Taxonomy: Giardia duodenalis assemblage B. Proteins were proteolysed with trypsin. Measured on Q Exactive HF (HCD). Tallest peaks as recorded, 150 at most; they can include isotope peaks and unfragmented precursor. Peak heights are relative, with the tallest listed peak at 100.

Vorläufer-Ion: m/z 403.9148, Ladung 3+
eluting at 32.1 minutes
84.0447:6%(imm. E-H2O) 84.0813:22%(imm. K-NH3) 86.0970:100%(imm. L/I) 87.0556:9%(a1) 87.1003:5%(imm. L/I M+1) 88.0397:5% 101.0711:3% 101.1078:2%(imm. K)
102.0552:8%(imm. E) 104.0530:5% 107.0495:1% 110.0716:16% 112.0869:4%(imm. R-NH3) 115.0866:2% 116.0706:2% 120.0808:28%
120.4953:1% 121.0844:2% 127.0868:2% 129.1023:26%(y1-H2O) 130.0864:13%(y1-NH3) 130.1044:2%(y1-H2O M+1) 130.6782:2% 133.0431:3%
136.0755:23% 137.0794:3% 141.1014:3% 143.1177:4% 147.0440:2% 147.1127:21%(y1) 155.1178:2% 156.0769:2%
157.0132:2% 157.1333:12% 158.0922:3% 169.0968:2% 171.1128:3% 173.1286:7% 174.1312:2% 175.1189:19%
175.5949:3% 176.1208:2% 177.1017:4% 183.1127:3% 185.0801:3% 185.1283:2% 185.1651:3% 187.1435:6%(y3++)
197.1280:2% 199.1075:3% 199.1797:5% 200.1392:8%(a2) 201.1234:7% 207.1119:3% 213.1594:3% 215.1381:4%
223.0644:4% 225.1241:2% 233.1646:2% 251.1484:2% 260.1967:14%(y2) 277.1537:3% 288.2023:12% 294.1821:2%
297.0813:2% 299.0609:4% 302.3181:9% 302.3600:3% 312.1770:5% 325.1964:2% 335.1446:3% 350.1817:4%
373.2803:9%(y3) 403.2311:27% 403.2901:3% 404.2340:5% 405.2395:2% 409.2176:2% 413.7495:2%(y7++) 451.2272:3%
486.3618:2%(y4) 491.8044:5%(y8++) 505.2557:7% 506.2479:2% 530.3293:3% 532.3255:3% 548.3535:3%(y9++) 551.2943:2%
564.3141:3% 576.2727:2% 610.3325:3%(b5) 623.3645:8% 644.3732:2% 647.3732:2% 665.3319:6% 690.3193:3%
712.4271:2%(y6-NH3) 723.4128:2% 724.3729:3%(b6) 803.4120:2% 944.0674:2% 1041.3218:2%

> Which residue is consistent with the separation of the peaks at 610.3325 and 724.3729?
Taking the difference yields 114.0404, in agreement with asparagine (N), residue mass 114.0429.

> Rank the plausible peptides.
1. NLRPENILLK (prob. 0.99)

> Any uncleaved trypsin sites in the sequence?
None were missed.

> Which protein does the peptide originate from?
non-specific serine/threonine protein kinase (QR46_1558, A0A132NWI6), residues 151 to 160.

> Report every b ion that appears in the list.
b5 and b6.